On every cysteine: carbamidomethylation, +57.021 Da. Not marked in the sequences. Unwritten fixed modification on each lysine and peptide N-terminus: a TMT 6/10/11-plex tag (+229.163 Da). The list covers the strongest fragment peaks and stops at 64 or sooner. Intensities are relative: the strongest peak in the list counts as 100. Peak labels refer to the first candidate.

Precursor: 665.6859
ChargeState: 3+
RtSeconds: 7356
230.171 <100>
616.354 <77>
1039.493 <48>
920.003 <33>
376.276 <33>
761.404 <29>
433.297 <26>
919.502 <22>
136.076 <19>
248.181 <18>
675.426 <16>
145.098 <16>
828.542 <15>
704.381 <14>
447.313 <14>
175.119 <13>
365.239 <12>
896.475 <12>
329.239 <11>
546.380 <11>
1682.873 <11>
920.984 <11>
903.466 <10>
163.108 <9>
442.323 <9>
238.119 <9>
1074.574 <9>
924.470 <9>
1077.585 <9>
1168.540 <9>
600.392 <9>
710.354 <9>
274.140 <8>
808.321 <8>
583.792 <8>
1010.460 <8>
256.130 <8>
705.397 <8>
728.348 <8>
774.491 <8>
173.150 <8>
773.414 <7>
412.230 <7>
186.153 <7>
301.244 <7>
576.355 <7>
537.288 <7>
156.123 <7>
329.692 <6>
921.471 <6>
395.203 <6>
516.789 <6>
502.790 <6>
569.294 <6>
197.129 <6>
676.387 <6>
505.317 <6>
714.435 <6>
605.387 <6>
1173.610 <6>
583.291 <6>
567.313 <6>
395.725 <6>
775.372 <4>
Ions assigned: 230.17: tag ion, 376.28: y1, 447.31: y2, 710.35: b9^2, 705.40: y4, 773.41: b4-NH3, 576.36: y3, 516.79: b6^2, 395.73: b4^2
Proposed peptide: FREQLEEEEEAK - 0.90
Calculated mass: 1994.0362 Da; Error: -0.2 ppm; Explained intensity: 22%; Bonds covered: 6 of 11; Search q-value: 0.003; Source protein: Myosin-9 (MYH9, P35579); Position in protein: 1341-1352; Species: Homo sapiens; Neutral mass: 1994.036 Da; Specificity: one end was not made by the enzyme

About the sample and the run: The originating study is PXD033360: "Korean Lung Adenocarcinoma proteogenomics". The sample comes from Homo sapiens. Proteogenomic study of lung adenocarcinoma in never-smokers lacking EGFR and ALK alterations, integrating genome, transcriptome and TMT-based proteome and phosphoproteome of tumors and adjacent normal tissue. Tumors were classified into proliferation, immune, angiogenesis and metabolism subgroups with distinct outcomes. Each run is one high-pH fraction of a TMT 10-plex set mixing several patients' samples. Enzyme: trypsin. Spectra were acquired by HCD fragmentation; the instrument was Q Exactive.